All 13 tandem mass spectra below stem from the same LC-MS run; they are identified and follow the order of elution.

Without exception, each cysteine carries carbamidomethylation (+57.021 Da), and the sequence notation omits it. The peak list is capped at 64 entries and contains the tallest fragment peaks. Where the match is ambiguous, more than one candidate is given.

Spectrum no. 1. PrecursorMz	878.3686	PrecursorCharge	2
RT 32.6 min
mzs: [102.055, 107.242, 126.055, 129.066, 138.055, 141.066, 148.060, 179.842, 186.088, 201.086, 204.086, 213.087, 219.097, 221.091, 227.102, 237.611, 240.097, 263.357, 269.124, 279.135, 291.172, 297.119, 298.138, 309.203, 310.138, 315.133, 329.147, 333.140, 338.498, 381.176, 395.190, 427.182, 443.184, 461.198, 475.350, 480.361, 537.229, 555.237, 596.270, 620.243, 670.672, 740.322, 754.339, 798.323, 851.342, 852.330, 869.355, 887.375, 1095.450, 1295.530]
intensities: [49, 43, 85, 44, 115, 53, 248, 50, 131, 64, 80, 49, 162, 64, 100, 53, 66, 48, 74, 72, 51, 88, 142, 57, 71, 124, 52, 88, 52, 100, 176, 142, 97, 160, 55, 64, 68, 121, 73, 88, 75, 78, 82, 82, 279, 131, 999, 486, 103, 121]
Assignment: DPPAENSSAPEAEQGGAE - confident, 99%
Precursor mass error: -0.3 ppm | Bond coverage: 10 of 17 | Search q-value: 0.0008 | Order taken from the database: D1-P2, E5-S8, P10-E11, A12-E13
Fragment assignments: imm E = 102.055 | internal-GA = 129.066 | y1 = 148.060 | internal-QG = 186.088 | y2-H2O = 201.086 | b2 = 213.087 | y2 = 219.097 | internal-PE = 227.102 | internal-PAE = 298.138 | b3 = 310.138 | y4-H2O = 315.133 | internal-AEQ = 329.147 | y4 = 333.140 | b4 = 381.176 | internal-PPAE = 395.190 | internal-PEAE = 427.182 | y5-H2O = 443.184 | y5 = 461.198 | internal-PEAEQ = 555.237 | internal-PPAENS = 596.270 | b8 = 798.323 | b9-H2O = 851.342 | b9-NH3 = 852.330 | b9 = 869.355 | y9 = 887.375 | b11 = 1095.450 | b13 = 1295.530

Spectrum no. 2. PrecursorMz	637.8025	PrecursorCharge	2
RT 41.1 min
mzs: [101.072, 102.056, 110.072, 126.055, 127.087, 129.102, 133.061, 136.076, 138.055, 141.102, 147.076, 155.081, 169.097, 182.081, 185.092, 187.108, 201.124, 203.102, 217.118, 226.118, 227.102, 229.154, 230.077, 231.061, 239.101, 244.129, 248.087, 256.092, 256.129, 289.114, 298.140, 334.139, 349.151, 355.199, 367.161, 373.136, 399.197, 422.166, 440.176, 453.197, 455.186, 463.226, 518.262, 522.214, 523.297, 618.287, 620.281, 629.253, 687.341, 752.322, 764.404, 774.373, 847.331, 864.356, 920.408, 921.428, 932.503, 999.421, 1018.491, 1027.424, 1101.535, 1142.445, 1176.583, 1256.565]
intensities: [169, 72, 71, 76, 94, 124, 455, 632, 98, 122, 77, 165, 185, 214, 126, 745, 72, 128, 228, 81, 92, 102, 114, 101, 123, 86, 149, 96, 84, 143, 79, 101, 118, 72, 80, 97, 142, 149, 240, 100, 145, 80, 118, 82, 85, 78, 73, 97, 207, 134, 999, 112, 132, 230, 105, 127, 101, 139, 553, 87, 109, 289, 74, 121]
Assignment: PAGGGDPEAPAPAPA - probable, 90%
Precursor mass error: -2.7 ppm | Bond coverage: 6 of 14 | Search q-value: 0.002 | Order taken from the database: P1-A2, G4-D6, P7-A9, P10-A11, P12-A13, P14-A15
Fragment assignments: imm E = 102.056 | a2 = 141.102 | b2 = 169.097 | y2 = 187.108 | b3 = 226.118 | y4 = 355.199 | b6 = 455.186 | y6 = 523.297 | b9 = 752.322 | b11 = 920.408

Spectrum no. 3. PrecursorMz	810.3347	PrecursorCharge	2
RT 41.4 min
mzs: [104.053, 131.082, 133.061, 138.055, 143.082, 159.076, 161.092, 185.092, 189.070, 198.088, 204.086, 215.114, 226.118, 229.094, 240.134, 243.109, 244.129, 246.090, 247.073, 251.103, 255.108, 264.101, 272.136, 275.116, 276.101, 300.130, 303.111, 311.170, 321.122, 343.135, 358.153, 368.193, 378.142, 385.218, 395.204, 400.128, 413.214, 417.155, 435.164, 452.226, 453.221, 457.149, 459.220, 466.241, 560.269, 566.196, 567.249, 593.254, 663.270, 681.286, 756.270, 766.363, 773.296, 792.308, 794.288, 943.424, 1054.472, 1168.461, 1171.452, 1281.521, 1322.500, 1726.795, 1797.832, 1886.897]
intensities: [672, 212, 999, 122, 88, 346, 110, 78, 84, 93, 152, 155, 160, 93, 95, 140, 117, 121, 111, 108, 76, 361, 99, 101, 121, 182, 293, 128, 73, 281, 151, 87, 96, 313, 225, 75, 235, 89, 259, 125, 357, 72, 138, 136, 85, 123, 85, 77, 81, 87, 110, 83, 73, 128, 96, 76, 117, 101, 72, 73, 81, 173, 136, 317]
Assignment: GGGAGLGNNQGGNMGGGMN - confident, 99%
Precursor mass error: -1.7 ppm | Bond coverage: 10 of 18 | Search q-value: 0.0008 | Order taken from the database: G1-A4, G7-Q10, G11-N13
Fragment assignments: imm M = 104.053 | y1 = 133.061 | internal-MG = 189.070 | a4 = 215.114 | internal-NN = 229.094 | b4 = 243.109 | y2-H2O = 246.090 | y2-NH3 = 247.073 | y2 = 264.101 | a5 = 272.136 | b5 = 300.130 | y3-H2O = 303.111 | y3 = 321.122 | y4 = 378.142 | a6 = 385.218 | b6-H2O = 395.204 | b6 = 413.214 | y5 = 435.164 | b7-H2O = 452.226 | b8-NH3 = 567.249 | y9 = 794.288 | b13 = 1054.472

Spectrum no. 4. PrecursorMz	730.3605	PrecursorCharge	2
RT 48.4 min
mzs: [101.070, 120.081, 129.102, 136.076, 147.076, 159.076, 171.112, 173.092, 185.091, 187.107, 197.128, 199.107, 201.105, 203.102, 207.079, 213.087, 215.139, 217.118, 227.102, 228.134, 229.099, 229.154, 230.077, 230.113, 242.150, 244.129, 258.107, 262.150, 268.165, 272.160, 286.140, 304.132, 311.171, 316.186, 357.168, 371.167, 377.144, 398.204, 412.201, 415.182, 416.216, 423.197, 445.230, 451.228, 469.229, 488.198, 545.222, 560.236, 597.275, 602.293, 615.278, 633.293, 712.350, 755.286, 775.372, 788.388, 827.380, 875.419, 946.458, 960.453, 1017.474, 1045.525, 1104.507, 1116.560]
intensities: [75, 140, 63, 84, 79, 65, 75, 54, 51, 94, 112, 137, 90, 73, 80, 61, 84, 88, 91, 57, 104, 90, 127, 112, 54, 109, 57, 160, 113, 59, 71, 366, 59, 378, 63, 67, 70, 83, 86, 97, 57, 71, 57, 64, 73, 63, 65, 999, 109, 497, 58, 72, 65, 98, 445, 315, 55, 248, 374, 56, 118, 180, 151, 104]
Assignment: GQSAAVASPGGSIDSR - probable, 90%
Precursor mass error: +0.1 ppm | Bond coverage: 6 of 15 | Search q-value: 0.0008 | Order taken from the database: G1-A4, P9-D14, S15-R16
Fragment assignments: imm Q = 101.070 | y2 = 262.150 | y8 = 788.388 | y9 = 875.419 | y10 = 946.458 | y11 = 1045.525 | y12 = 1116.560

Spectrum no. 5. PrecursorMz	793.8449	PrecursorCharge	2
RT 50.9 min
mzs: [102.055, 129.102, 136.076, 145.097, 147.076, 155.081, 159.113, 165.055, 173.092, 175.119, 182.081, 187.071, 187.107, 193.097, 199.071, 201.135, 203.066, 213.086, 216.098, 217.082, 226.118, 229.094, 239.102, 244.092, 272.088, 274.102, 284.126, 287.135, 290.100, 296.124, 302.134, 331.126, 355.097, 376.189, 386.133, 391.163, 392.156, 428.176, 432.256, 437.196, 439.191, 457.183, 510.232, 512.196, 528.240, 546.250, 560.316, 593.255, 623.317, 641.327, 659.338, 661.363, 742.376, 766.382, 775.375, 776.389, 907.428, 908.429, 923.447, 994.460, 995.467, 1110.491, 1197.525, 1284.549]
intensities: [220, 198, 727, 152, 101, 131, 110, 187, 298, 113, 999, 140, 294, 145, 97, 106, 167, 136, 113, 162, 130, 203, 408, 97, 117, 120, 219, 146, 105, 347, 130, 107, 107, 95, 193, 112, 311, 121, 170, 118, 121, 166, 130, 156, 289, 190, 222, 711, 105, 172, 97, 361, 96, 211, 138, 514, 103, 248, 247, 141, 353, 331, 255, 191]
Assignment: TASSGAALTDAESEGGY - probable, 90%
Precursor mass error: +0.5 ppm | Bond coverage: 7 of 16 | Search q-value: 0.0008 | Order taken from the database: T1-A2, S3-A7, T9-E12, S13-E14
Fragment assignments: imm E = 102.055 | imm Y = 136.076 | a2 = 145.097 | b2-H2O = 155.081 | b2 = 173.092 | y1 = 182.081 | internal-SGA = 216.098 | y2 = 239.102 | internal-EGG = 244.092 | internal-SEG = 274.102 | internal-SGAA = 287.135 | y3 = 296.124 | internal-SEGG = 331.126 | y5 = 512.196 | b7-H2O = 528.240 | b7 = 546.250 | b8-H2O = 641.327 | b8 = 659.338 | b9-H2O = 742.376

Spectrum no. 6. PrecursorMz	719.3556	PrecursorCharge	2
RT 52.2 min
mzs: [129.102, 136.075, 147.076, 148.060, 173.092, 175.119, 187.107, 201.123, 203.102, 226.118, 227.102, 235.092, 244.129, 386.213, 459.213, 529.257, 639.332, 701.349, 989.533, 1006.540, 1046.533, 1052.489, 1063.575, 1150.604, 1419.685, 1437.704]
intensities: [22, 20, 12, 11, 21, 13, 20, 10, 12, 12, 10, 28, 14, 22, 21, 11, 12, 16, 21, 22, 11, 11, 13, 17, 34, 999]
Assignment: [Acetyl]-MNSGPGPVGGRPGGR - probable, 90%
Precursor mass error: +1.6 ppm | Bond coverage: 4 of 14 | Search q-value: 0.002 | Order taken from the database: M1-N2, G4-R11, P12-G14
Fragment assignments: y1 = 175.119 | y4 = 386.213 | y7-NH3 = 639.332 | y11-NH3 = 989.533 | b11 = 1052.489 | y12 = 1063.575 | y13 = 1150.604 | parent = 1437.704

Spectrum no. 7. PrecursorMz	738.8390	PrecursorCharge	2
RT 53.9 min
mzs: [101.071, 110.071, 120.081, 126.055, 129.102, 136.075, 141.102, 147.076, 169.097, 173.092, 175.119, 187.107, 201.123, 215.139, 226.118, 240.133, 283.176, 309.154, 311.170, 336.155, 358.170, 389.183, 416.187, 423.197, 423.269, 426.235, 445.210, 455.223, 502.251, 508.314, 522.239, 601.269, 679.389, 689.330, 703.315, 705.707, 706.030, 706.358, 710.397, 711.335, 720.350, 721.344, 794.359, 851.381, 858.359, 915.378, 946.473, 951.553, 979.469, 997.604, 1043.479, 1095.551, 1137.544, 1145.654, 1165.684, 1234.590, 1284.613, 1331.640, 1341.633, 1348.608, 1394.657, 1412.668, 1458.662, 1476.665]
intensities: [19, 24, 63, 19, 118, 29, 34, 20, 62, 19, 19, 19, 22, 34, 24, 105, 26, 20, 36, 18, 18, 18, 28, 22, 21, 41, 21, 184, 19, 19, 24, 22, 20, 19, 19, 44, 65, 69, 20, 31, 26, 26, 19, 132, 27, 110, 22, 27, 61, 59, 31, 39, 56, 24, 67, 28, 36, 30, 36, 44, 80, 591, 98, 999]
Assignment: AGFGTKGSSSSM[Oxidation]TSR - probable, 90%
Precursor mass error: -2.7 ppm | Bond coverage: 8 of 14 | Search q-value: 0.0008 | Order taken from the database: G4-T5, S9-S14
Fragment assignments: a2 = 101.071 | imm F = 120.081 | y1 = 175.119 | b5-H2O = 416.187 | y10++ = 522.239 | y12++ = 601.269 | b8-NH3 = 689.330 | y14++ = 703.315 | b8 = 706.358 | y8-CH4SO = 794.359 | y9-CH4SO = 851.381 | y8 = 858.359 | y9 = 915.378 | y10-CH4SO = 979.469 | y10 = 1043.479 | y12-CH4SO = 1137.544 | y13-CH4SO = 1284.613 | y14-CH4SO = 1341.633 | y13 = 1348.608 | parent = 1476.665

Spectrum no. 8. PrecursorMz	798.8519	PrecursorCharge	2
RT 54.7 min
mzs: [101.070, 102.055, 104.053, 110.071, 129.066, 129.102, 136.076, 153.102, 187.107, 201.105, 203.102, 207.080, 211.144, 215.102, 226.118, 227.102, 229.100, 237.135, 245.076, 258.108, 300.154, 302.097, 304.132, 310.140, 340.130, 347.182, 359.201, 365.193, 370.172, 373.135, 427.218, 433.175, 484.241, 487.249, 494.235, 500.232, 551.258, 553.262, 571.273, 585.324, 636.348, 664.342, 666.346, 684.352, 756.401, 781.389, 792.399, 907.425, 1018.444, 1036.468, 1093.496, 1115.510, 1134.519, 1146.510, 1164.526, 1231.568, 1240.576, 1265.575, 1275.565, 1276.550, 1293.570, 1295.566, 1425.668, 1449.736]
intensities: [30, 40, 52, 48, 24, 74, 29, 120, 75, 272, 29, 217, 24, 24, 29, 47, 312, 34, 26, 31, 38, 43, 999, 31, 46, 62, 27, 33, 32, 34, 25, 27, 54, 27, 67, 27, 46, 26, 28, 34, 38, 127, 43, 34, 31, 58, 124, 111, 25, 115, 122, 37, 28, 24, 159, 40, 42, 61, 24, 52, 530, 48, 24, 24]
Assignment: HVQEGLQDEGAEPMG - confident, 99%
Precursor mass error: +0.4 ppm | Bond coverage: 12 of 14 | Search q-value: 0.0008 | Order taken from the database: H1-V2, M14-G15
Fragment assignments: imm Q = 101.070 | imm E = 102.055 | imm M = 104.053 | imm H = 110.071 | internal-GA = 129.066 | internal-PM-CO = 201.105 | y2 = 207.080 | internal-EP = 227.102 | internal-PM = 229.100 | b2 = 237.135 | internal-DE = 245.076 | internal-QE = 258.108 | internal-EGL = 300.154 | internal-DEG = 302.097 | y3 = 304.132 | b3-H2O = 347.182 | b3 = 365.193 | internal-QDE = 373.135 | y4 = 433.175 | b4 = 494.235 | b5 = 551.258 | a6 = 636.348 | b6 = 664.342 | b7 = 792.399 | b8 = 907.425 | b9 = 1036.468 | b10 = 1093.496 | b11-H2O = 1146.510 | b11 = 1164.526 | a12 = 1265.575 | b12-H2O = 1275.565 | b12-NH3 = 1276.550 | b12 = 1293.570

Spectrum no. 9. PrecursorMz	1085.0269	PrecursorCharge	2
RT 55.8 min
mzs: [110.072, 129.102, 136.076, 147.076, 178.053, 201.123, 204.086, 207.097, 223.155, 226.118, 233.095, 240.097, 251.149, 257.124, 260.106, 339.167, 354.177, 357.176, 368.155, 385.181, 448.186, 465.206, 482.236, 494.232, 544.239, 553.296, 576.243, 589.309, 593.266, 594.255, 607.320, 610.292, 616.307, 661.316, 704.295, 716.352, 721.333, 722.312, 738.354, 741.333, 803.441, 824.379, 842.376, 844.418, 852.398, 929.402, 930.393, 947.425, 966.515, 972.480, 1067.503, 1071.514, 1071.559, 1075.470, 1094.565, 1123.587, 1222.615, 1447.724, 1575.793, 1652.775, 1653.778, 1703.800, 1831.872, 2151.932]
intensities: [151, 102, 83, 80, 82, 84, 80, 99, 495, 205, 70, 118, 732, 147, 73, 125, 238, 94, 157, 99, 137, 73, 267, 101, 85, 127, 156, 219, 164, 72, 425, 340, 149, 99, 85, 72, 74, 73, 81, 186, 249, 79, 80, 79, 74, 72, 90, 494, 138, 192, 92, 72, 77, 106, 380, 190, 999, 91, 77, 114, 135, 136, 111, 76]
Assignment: HIPTSAPVYQQPQQQQMTS - confident, 99%
Precursor mass error: +3.3 ppm | Bond coverage: 9 of 18 | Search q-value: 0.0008 | Order taken from the database: H1-I2, P3-A6, P7-V8, P12-Q13, Q15-M17, T18-S19
Fragment assignments: imm H = 110.072 | imm Y = 136.076 | y2 = 207.097 | a2 = 223.155 | internal-QP = 226.118 | internal-MT = 233.095 | b2 = 251.149 | internal-QQ = 257.124 | internal-QM = 260.106 | internal-QQP = 354.177 | internal-PTSA = 357.176 | internal-QQQ = 385.181 | y4-H2O = 448.186 | internal-QQPQ = 482.236 | internal-PTSAPV = 553.296 | y5-H2O = 576.243 | b6-H2O = 589.309 | y5 = 594.255 | b6 = 607.320 | internal-PQQQQ = 610.292 | internal-PVYQQ = 616.307 | y6-H2O = 704.295 | y6 = 722.312 | internal-PQQQQM = 741.333 | b8 = 803.441 | y8-H2O = 929.402 | y8-NH3 = 930.393 | y8 = 947.425 | b9 = 966.515 | y9 = 1075.470 | b10 = 1094.565 | b11 = 1222.615 | b13 = 1447.724 | b14 = 1575.793

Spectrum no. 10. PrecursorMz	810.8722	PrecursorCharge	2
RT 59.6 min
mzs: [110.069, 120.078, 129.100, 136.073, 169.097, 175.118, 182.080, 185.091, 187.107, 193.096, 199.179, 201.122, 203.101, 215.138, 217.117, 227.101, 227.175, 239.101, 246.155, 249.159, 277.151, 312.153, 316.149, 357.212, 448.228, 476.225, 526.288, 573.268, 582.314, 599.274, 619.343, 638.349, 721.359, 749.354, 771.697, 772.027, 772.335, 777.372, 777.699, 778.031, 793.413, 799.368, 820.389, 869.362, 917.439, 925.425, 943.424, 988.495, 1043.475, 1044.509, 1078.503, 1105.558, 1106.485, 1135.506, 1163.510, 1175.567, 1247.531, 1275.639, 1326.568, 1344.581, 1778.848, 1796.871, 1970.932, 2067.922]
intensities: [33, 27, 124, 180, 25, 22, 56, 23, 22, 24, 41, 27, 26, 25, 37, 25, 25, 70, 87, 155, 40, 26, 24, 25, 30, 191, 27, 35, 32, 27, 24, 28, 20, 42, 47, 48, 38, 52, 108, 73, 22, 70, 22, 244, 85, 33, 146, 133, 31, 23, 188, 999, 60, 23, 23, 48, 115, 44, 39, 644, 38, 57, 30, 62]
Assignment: YIPPSGHPPESGYGY - probable, 90%
Precursor mass error: +2.6 ppm | Bond coverage: 5 of 14 | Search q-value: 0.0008 | Order taken from the database: Y1-I2, P4-H7, P8-Y13
Fragment assignments: imm H = 110.069 | imm Y = 136.073 | y1 = 182.080 | y2 = 239.101 | a2 = 249.159 | b2 = 277.151 | internal-PPSGH = 476.225 | y8 = 869.362 | y12 = 1247.531 | y13-H2O = 1326.568 | y13 = 1344.581

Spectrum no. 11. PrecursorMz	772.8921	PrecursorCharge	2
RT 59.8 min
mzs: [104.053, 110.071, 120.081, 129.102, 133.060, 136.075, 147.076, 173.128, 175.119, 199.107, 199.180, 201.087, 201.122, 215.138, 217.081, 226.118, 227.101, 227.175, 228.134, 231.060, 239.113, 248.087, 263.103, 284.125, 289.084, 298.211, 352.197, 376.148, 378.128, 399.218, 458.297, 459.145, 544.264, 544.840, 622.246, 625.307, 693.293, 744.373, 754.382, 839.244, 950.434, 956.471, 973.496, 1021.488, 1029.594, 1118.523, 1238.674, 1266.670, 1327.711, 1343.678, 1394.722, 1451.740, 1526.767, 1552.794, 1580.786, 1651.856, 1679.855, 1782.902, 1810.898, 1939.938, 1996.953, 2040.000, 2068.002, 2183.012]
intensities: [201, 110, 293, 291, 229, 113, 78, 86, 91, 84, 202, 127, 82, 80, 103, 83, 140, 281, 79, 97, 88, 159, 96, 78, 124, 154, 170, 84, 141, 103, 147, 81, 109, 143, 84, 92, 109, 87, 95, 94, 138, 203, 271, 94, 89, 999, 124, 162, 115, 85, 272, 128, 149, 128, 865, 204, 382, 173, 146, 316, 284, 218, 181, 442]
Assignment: LLAEPAGSLAGERTC - probable, 90%
Precursor mass error: +2.1 ppm | Bond coverage: 5 of 14 | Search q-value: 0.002 | Order taken from the database: P5-A6, G7-L9, A10-C15
Fragment assignments: a2 = 199.180 | b2 = 227.175 | b3 = 298.211 | y6 = 693.293 | y9 = 950.434 | y11 = 1118.523

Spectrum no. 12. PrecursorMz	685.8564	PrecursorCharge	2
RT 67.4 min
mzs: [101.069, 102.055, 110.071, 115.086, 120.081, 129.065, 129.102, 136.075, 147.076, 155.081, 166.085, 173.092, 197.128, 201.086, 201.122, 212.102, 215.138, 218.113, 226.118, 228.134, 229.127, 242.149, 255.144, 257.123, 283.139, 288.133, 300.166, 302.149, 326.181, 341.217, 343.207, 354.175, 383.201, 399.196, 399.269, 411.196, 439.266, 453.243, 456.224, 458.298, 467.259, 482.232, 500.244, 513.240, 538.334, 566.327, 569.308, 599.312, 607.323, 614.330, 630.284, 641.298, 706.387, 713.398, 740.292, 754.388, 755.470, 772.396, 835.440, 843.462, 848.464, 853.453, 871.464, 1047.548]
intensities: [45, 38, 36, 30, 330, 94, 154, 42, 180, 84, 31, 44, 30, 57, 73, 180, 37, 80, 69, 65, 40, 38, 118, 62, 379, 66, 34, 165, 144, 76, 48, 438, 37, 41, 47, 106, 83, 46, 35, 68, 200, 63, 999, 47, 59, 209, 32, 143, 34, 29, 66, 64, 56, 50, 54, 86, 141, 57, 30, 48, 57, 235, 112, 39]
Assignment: GTFPGAGALVPGGAAGA - probable, 90%
Precursor mass error: -0.6 ppm | Bond coverage: 4 of 16 | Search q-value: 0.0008 | Order taken from the database: G1-L9, P11-A14, G16-A17
Fragment assignments: imm F = 120.081 | y2-H2O = 129.065 | y2 = 147.076 | internal-PGG = 212.102 | y3 = 218.113 | internal-PGA = 226.118 | internal-GAL = 242.149 | internal-GAGA = 257.123 | internal-PGAG = 283.139 | b3-H2O = 288.133 | internal-FPG = 302.149 | internal-GALV = 341.217 | internal-PGAGA = 354.175 | internal-PGGAAG = 411.196 | internal-PGAGAL = 467.259 | y7 = 500.244 | b6-H2O = 513.240 | y8 = 599.312 | b8-H2O = 641.298 | b9-H2O = 754.388 | b9 = 772.396 | b10-H2O = 853.453 | b10 = 871.464

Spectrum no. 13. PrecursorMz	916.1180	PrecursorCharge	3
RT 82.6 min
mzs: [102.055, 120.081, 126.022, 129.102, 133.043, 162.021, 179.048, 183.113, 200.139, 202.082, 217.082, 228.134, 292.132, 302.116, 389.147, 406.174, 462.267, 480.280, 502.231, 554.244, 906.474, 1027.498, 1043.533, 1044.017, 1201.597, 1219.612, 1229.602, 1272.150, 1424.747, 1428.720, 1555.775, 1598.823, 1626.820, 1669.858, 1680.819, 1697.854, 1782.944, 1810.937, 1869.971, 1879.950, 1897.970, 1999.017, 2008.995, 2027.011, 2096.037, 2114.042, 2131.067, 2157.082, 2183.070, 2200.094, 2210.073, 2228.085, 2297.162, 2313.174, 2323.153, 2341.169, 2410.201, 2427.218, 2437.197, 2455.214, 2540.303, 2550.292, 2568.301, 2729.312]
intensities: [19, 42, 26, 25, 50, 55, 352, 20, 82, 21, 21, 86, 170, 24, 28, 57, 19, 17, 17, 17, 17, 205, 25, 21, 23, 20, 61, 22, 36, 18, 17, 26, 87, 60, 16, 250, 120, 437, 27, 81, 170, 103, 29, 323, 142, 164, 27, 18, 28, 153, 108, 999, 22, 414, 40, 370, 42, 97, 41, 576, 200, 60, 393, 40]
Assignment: AAFFTRAFDQIRMAAISESNINLC - confident, 99%
Precursor mass error: -1.6 ppm | Bond coverage: 13 of 23 | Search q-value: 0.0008 | Order taken from the database: A1-D9, Q10-R12
Fragment assignments: imm E = 102.055 | imm F = 120.081 | imm C(cam) = 133.043 | y1 = 179.048 | internal-NI-CO = 200.139 | internal-SN = 202.082 | internal-SE = 217.082 | internal-NI = 228.134 | y2 = 292.132 | y3-NH3 = 389.147 | y3 = 406.174 | y4-NH3 = 502.231 | b9 = 1027.498 | b12 = 1424.747 | b13 = 1555.775 | a14 = 1598.823 | b14 = 1626.820 | a15 = 1669.858 | b15-NH3 = 1680.819 | b15 = 1697.854 | a16 = 1782.944 | b16 = 1810.937 | a17 = 1869.971 | b17-H2O = 1879.950 | b17 = 1897.970 | a18 = 1999.017 | b18-H2O = 2008.995 | b18 = 2027.011 | b19-H2O = 2096.037 | b19 = 2114.042 | a20 = 2200.094 | b20-H2O = 2210.073 | b20 = 2228.085 | a21 = 2313.174 | b21-H2O = 2323.153 | b21 = 2341.169 | a22 = 2427.218 | b22-H2O = 2437.197 | b22 = 2455.214 | a23 = 2540.303 | b23-H2O = 2550.292 | b23 = 2568.301

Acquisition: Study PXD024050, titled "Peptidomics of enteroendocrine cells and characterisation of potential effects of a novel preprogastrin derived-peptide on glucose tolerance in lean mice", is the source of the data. The sample was sourced from Mus musculus. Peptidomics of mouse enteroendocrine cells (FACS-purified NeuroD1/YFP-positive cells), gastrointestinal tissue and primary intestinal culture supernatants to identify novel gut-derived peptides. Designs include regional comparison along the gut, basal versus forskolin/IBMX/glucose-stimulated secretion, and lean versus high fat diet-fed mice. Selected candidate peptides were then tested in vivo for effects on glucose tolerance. No enzymatic digestion preceded the measurement of these peptides. The instrument used was Q Exactive.